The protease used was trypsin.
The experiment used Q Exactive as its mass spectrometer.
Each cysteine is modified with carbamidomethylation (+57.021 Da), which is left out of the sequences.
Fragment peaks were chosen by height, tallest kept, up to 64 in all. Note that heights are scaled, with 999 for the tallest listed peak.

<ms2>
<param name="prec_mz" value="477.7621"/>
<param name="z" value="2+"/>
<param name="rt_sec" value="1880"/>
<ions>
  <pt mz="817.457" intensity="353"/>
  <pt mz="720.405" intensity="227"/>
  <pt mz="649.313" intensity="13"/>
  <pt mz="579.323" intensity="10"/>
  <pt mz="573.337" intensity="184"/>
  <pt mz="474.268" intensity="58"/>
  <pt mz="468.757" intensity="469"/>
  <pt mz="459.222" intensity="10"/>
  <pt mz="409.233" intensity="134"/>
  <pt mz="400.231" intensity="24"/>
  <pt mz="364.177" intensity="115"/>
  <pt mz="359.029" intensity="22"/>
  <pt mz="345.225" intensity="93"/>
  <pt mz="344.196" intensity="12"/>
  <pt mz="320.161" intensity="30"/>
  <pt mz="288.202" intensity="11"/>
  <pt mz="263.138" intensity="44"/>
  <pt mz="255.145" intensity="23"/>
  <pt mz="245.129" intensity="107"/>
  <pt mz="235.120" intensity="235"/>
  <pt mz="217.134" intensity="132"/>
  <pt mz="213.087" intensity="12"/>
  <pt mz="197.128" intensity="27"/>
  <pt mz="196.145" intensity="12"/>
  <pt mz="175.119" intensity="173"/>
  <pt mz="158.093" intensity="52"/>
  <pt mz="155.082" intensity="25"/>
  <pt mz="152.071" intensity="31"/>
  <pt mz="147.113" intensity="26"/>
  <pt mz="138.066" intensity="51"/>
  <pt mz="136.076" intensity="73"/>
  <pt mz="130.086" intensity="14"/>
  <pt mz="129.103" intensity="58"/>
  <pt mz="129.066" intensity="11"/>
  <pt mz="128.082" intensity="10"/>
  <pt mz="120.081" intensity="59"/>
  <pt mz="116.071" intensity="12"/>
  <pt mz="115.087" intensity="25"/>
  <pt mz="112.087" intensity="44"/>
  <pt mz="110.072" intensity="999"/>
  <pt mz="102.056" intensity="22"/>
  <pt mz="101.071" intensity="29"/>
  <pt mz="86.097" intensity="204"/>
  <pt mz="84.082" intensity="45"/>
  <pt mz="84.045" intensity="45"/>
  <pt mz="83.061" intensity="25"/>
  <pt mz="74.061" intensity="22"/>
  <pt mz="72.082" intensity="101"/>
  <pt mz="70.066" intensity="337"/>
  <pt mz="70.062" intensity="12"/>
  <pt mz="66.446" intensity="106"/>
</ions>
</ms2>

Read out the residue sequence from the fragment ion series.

The precursor at m/z 477.7621 with charge 2+ has a neutral mass of 953.510 Da.

y ions, from the C-terminus, starting at water plus a proton (19.018):
y1 175.119: +156.101 = R
y2 288.202: +113.083 = L/I
y3 345.225: +57.023 = G
y4 474.268: +129.043 = E
y5 573.337: +99.069 = V
y6 720.405: +147.068 = F
y7 817.457: +97.052 = P
Remaining mass between the last y ion and MH+: 137.06 = H

Calculated mass 953.508 Da; matched peptide HPFVEGLR. The ladders do not distinguish L from I.

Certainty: 0.99
Ion assignments: immonium P at 70.07, immonium V at 72.08, immonium E-H2O at 84.05, immonium L/I at 86.10, immonium E at 102.06, immonium H at 110.07, immonium R-NH3 at 112.09, immonium F at 120.08, y1-NH3 at 158.09, y1 at 175.12, internal PF-CO at 217.13, b2 at 235.12, internal PF at 245.13, y2 at 288.20, internal PFV at 344.20, y3 at 345.23, b3-H2O at 364.18, y7-H2O++ at 400.23, y7++ at 409.23, parent-H2O++ at 468.76, y4 at 474.27, y5 at 573.34, b6-H2O at 649.31, y6 at 720.41, y7 at 817.46